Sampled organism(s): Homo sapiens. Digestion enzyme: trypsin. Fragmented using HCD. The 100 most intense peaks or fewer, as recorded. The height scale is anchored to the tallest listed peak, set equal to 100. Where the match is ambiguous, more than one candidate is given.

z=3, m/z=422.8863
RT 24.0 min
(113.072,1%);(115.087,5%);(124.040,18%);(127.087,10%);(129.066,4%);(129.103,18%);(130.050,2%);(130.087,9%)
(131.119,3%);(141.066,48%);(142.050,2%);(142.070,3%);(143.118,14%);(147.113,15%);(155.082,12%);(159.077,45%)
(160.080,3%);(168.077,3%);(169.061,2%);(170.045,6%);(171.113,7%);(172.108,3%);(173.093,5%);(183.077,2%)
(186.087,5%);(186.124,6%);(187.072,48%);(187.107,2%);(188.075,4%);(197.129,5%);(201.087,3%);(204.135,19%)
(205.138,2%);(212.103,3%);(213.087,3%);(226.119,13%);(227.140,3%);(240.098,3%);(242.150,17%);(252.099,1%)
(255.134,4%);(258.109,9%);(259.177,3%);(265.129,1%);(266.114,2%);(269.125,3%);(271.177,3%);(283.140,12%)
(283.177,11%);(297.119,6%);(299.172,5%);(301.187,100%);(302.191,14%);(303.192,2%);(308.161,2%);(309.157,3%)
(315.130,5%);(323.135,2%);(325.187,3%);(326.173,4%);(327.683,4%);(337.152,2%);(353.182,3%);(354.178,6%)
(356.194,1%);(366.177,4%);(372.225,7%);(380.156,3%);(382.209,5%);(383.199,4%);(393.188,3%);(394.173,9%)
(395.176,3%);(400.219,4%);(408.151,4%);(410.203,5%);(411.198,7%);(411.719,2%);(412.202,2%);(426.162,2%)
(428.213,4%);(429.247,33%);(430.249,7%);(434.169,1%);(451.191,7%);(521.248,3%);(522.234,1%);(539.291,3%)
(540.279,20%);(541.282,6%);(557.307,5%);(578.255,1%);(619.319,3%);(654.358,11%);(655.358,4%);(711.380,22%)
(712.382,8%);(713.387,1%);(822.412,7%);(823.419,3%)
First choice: GEAGLQGPQGAPGK (confidence 0.99)
Modifications: none
Formula: C53H87N17O19
Precursor error: +0.5 ppm
Matched intensity: 74%
Protein: Macrophage receptor MARCO (MARCO, Q9UEW3)
Residues: 202-215
Observed mass: 1265.637 Da
Stretches of unproven order: G1-E2
Assignments: 301.187 = y3, 187.072 = b2, 159.077 = a2, 429.247 = y5, 711.380 = y8, 540.279 = y6-NH3, 204.135 = y2, 129.103 = y1-H2O, 242.150 = LQ internal, 147.113 = y1, 143.118 = GL-CO internal, 302.191 = y3 iso1, 226.119 = PQ internal, 155.082 = GP internal, 283.140 = QGP internal, 654.358 = y7, 283.177 = y3-H2O, 127.087 = GP-CO internal, 130.087 = y1-NH3, 258.109 = b3, 712.382 = y8 iso1, 411.198 = QGPQ internal, 372.225 = y4, 430.249 = y5 iso1, 822.412 = y9-NH3, 171.113 = GL internal, 541.282 = y6-NH3 iso1, 297.119 = b4-H2O, 186.124 = y2-H2O, 354.178 = PQGA internal, 557.307 = y6, 173.093 = EA-CO internal, 410.203 = b5-H2O, 186.087 = QG internal, 315.130 = b4, 299.172 = GLQ internal, 129.066 = AG internal, 428.213 = b5, 400.219 = a5, 188.075 = b2 iso1, 655.358 = y7 iso1, 327.683 = y7++, 160.080 = a2 iso1, 240.098 = b3-H2O, 201.087 = EA internal, 823.419 = y9-NH3 iso1, 205.138 = y2 iso1, 187.107 = y2-NH3, 169.061 = b2-H2O, 303.192 = y3 iso2, 412.202 = QGPQ internal iso1, 183.077 = EA-H2O internal, 356.194 = y8++, 713.387 = y8 iso2